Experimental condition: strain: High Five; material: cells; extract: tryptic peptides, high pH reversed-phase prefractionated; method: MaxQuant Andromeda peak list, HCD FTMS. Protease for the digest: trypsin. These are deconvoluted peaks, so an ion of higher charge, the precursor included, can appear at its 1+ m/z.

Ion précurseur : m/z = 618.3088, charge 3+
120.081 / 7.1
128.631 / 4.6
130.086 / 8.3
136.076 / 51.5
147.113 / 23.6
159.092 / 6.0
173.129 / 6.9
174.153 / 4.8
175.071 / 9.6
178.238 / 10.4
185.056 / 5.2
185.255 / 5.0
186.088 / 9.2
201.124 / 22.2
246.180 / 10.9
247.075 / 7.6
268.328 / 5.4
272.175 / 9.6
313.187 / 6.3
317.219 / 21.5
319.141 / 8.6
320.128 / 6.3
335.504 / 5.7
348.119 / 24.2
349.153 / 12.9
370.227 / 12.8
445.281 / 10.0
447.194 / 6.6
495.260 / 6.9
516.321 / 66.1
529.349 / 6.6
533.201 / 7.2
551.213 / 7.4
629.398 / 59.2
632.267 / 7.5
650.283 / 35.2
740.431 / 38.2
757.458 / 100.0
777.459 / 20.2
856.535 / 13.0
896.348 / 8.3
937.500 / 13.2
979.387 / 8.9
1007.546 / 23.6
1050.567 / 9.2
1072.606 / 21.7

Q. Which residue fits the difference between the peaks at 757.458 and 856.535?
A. Delta = 99.077; match: valine (V) (residue mass 99.068).

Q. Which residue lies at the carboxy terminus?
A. The residue is lysine (K).

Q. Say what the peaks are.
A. y1+ +K = 147.113 | y2+ +V = 246.180 | y3+ +A = 317.219 | y4+ +Q = 445.281 | y5+ +A = 516.321 | y6+ +L = 629.398 | y7+ +Q = 757.458 | y8+ +V = 856.535 | y10+ +DT = 1072.606 | b5+ = 551.213 | b6+ +V = 650.283 | b8+ +MD = 896.348 | y1-NH3+ = 130.086 | y7-NH3+ = 740.431 | b2-H2O+ = 185.056 | b3-H2O+ = 348.119 | b5-H2O+ = 533.201 | b6-H2O+ = 632.267 | b9-H2O+ = 979.387 | a2+ = 175.071 | TV-CO internal = 173.129 | GQ internal = 186.088 | TV internal = 201.124 | MD internal = 247.075 | QLA internal = 313.187 | YGQ internal = 349.153 | VMDT internal = 447.194 | immonium Y = 136.076

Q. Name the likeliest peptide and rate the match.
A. DSYGQVMDTVQLAQAVK
Confidence in the match: 0.99
Could also be: none found

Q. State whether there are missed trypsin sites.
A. Missed cleavages: none.

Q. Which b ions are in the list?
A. b5, b6 and b8.